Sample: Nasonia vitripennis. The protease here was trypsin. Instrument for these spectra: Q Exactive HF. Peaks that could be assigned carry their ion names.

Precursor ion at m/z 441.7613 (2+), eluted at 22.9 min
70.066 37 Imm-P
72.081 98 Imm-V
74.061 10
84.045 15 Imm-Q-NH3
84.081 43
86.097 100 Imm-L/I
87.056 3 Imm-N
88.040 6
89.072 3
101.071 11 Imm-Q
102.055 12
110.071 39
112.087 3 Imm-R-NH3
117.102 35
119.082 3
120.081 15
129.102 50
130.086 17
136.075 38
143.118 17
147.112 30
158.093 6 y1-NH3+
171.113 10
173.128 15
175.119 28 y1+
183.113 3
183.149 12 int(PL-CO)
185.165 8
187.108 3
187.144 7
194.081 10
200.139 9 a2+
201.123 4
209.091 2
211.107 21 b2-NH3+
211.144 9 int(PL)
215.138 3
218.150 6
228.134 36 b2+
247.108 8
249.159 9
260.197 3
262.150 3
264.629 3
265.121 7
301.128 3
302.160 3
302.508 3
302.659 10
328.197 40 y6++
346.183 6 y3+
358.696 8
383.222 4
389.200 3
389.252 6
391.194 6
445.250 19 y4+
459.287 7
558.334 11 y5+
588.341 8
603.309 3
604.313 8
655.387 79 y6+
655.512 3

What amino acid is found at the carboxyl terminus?
R, that is, arginine.

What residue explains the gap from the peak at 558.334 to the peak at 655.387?
The residue matching the gap of 97.053 is proline (P), residue mass 97.053.

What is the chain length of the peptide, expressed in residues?
The peptide is 8 residues long.

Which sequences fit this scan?
VQPLVNGR
Match probability: 99%

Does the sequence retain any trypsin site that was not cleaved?
Missed cleavages: none.

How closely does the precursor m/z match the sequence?
That is an error of -0.3 ppm, since the calculated m/z is 441.7614.

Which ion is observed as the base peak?
The annotation at m/z 86.097 is Imm-L/I, which stands for the immonium ion of leucine or isoleucine.

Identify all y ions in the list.
y1, y3, y4, y5 and y6.